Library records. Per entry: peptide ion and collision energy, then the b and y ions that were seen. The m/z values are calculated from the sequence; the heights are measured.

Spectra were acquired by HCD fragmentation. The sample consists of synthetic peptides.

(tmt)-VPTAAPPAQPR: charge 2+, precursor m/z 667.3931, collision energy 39
175.119 / 5.0 "y1+"; 272.172 / 10.0 "y2+"; 329.239 / 100.0 "b1+"; 333.190 / 4.0 "y6++"; 400.230 / 2.0 "y3+"; 426.291 / 1.0 "b2+"; 527.339 / 3.0 "b3+"; 568.320 / 4.0 "y5+";
598.376 / 8.0 "b4+"; 665.373 / 23.0 "y6+"; 669.413 / 18.0 "b5+"; 736.410 / 6.0 "y7+"; 807.447 / 6.0 "y8+"; 908.495 / 5.0 "y9+"; 934.556 / 1.0 "b8+"; 1005.548 / 81.0 "y10+";
1062.615 / 1.0 "b9+"

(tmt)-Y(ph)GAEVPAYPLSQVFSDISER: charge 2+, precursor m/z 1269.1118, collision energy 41
175.119 / 31.0 "y1+"; 304.162 / 6.0 "y2+"; 391.194 / 10.0 "y3+"; 473.200 / 25.0 "b1+"; 504.278 / 54.0 "y4+"; 530.221 / 21.0 "b2+"; 601.258 / 34.0 "b3+"; 619.305 / 5.0 "y5+";
706.337 / 6.0 "y6+"; 730.301 / 100.0 "b4+"; 829.369 / 40.0 "b5+"; 853.405 / 6.0 "y7+"; 926.422 / 3.0 "b6+"; 952.473 / 6.0 "y8+"; 997.459 / 11.0 "b7+"; 1080.532 / 3.0 "y9+";
1160.523 / 6.0 "b8+"; 1167.564 / 6.0 "y10+"; 1280.648 / 3.0 "y11+"; 1377.701 / 17.0 "y12+"; 1540.764 / 3.0 "y13+"; 1611.801 / 4.0 "y14+"; 1708.854 / 22.0 "y15+"; 1807.922 / 3.0 "y16+"

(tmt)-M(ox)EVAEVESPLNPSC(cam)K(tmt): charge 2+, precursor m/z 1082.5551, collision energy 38
376.276 / 23.0 "y1+"; 377.206 / 7.0 "b1+"; 506.248 / 10.0 "b2+"; 536.306 / 20.0 "y2+"; 605.317 / 9.0 "b3+"; 623.338 / 6.0 "y3+"; 676.354 / 6.0 "b4+"; 720.391 / 100.0 "y4+";
805.396 / 13.0 "b5+"; 834.434 / 25.0 "y5+"; 904.465 / 5.0 "b6+"; 947.518 / 3.0 "y6+"; 1033.507 / 4.0 "b7+"; 1044.571 / 25.0 "y7+"; 1120.539 / 3.0 "b8+"; 1131.603 / 13.0 "y8+";
1260.646 / 7.0 "y9+"; 1359.714 / 3.0 "y10+"; 1488.757 / 2.0 "y11+"; 1559.794 / 2.0 "y12+"

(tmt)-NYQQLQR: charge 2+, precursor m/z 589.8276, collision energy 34
175.119 / 100.0 "y1+"; 303.178 / 13.0 "y2+"; 344.213 / 44.0 "b1+"; 416.262 / 6.0 "y3+"; 507.276 / 34.0 "b2+"; 544.320 / 10.0 "y4+"; 635.335 / 55.0 "b3+"; 672.379 / 17.0 "y5+";
763.394 / 76.0 "b4+"; 835.442 / 24.0 "y6+"; 876.478 / 51.0 "b5+"; 1004.536 / 32.0 "b6+"

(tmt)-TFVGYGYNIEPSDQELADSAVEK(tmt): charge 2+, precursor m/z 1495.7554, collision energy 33
331.218 / 20.0 "b1+"; 376.276 / 60.0 "y1+"; 478.286 / 41.0 "b2+"; 505.318 / 44.0 "y2+"; 577.355 / 66.0 "b3+"; 604.387 / 24.0 "y3+"; 634.376 / 37.0 "b4+"; 675.424 / 18.0 "y4+";
762.456 / 100.0 "y5+"; 797.440 / 43.0 "b5+"; 809.412 / 4.0 "y13++"; 854.461 / 30.0 "b6+"; 877.483 / 28.0 "y6+"; 948.520 / 33.0 "y7+"; 1017.524 / 35.0 "b7+"; 1061.604 / 18.0 "y8+";
1131.567 / 40.0 "b8+"; 1190.647 / 9.0 "y9+"; 1244.651 / 38.0 "b9+"; 1318.705 / 27.0 "y10+"; 1373.694 / 77.0 "b10+"; 1433.732 / 4.0 "y11+"; 1557.779 / 3.0 "b12+"; 1617.817 / 42.0 "y13+";
1672.806 / 11.0 "b13+"; 1746.859 / 8.0 "y14+"

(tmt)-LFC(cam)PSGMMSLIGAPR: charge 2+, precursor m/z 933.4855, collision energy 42
175.119 / 25.0 "y1+"; 272.172 / 32.0 "y2+"; 343.209 / 6.0 "y3+"; 343.254 / 100.0 "b1+"; 400.230 / 19.0 "y4+"; 490.323 / 46.0 "b2+"; 513.314 / 10.0 "y5+"; 626.398 / 5.0 "y6+";
650.353 / 34.0 "b3+"; 713.430 / 6.0 "y7+"; 834.438 / 9.0 "b5+"; 844.471 / 4.0 "y8+"; 891.460 / 26.0 "b6+"; 1022.500 / 19.0 "b7+"; 1032.533 / 5.0 "y10+"; 1119.565 / 7.0 "y11+";
1153.541 / 4.0 "b8+"; 1216.618 / 28.0 "y12+"; 1240.573 / 7.0 "b9+"; 1376.648 / 9.0 "y13+"; 1523.717 / 9.0 "y14+"

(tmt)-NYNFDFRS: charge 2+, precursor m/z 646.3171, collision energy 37
262.151 / 4.0 "y2+"; 344.213 / 22.0 "b1+"; 409.219 / 100.0 "y3+"; 507.276 / 15.0 "b2+"; 593.796 / 3.0 "b7++"; 621.319 / 27.0 "b3+"; 671.315 / 2.0 "y5+"; 768.388 / 10.0 "b4+";
883.415 / 94.0 "b5+"; 948.421 / 6.0 "y7+"; 1030.483 / 6.0 "b6+"

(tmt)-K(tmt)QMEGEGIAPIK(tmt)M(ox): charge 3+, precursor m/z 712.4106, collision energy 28
166.053 / 5.0 "y1+"; 294.218 / 2.0 "b1++"; 358.247 / 2.0 "b2++"; 367.228 / 21.0 "y4++"; 402.746 / 8.0 "y5++"; 423.767 / 4.0 "b3++"; 487.799 / 1.0 "y7++"; 488.289 / 14.0 "b4++";
516.799 / 4.0 "b5++"; 523.311 / 6.0 "y2+"; 580.831 / 2.0 "y9++"; 581.321 / 22.0 "b6++"; 587.428 / 1.0 "b1+"; 609.831 / 28.0 "b7++"; 636.395 / 2.0 "y3+"; 666.373 / 56.0 "b8++";
701.892 / 100.0 "b9++"; 733.448 / 35.0 "y4+"; 750.418 / 2.0 "b10++"; 804.485 / 14.0 "y5+"; 806.960 / 4.0 "b11++"; 917.569 / 2.0 "y6+"; 974.591 / 3.0 "y7+"; 975.570 / 2.0 "b4+";
1160.655 / 2.0 "y9+"; 1161.634 / 2.0 "b6+"; 1218.655 / 1.0 "b7+"; 1331.739 / 3.0 "b8+"; 1402.776 / 4.0 "b9+"

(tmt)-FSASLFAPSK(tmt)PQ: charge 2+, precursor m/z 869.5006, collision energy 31
147.076 / 10.0 "y1+"; 244.129 / 57.0 "y2+"; 377.239 / 26.0 "b1+"; 464.271 / 15.0 "b2+"; 535.308 / 20.0 "b3+"; 601.387 / 5.0 "y3+"; 622.340 / 27.0 "b4+"; 688.419 / 3.0 "y4+";
735.424 / 37.0 "b5+"; 747.940 / 100.0 "b10++"; 785.472 / 84.0 "y5+"; 796.466 / 7.0 "b11++"; 856.509 / 34.0 "y6+"; 882.492 / 45.0 "b6+"; 953.529 / 54.0 "b7+"; 1003.577 / 24.0 "y7+";
1116.661 / 11.0 "y8+"; 1137.614 / 5.0 "b9+"; 1203.693 / 8.0 "y9+"; 1274.731 / 5.0 "y10+"; 1361.763 / 6.0 "y11+"

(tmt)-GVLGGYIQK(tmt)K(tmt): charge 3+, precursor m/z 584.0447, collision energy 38
287.192 / 51.0 "b1+"; 367.270 / 10.0 "y2++"; 376.276 / 100.0 "y1+"; 386.260 / 85.0 "b2+"; 431.300 / 22.0 "y3++"; 487.842 / 28.0 "y4++"; 499.344 / 43.0 "b3+"; 556.366 / 11.0 "b4+";
569.373 / 18.0 "y5++"; 597.884 / 15.0 "y6++"; 613.387 / 44.0 "b5+"; 626.395 / 99.0 "y7++"; 682.937 / 90.0 "y8++"; 687.929 / 39.0 "b9++"; 732.471 / 33.0 "y9++"; 733.534 / 35.0 "y2+";
776.450 / 76.0 "b6+"; 861.592 / 30.0 "y3+"; 889.534 / 25.0 "b7+"; 974.676 / 13.0 "y4+"; 1251.782 / 15.0 "y7+"

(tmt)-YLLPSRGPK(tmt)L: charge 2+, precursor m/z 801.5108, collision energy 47
393.234 / 100.0 "b1+"; 489.360 / 2.0 "y2+"; 492.314 / 2.0 "y7++"; 506.318 / 76.0 "b2+"; 586.413 / 13.0 "y3+"; 619.402 / 35.0 "b3+"; 643.434 / 26.0 "y4+"; 799.535 / 2.0 "y5+";
803.486 / 2.0 "b5+"; 886.567 / 2.0 "y6+"; 959.588 / 2.0 "b6+"; 983.620 / 11.0 "y7+"; 1096.704 / 5.0 "y8+"; 1209.788 / 4.0 "y9+"

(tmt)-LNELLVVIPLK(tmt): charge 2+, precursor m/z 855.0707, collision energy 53
343.254 / 49.0 "b1+"; 376.276 / 33.0 "y1+"; 457.297 / 53.0 "b2+"; 489.360 / 8.0 "y2+"; 586.340 / 100.0 "b3+"; 699.424 / 51.0 "b4+"; 812.508 / 21.0 "b5+"; 911.576 / 4.0 "b6+"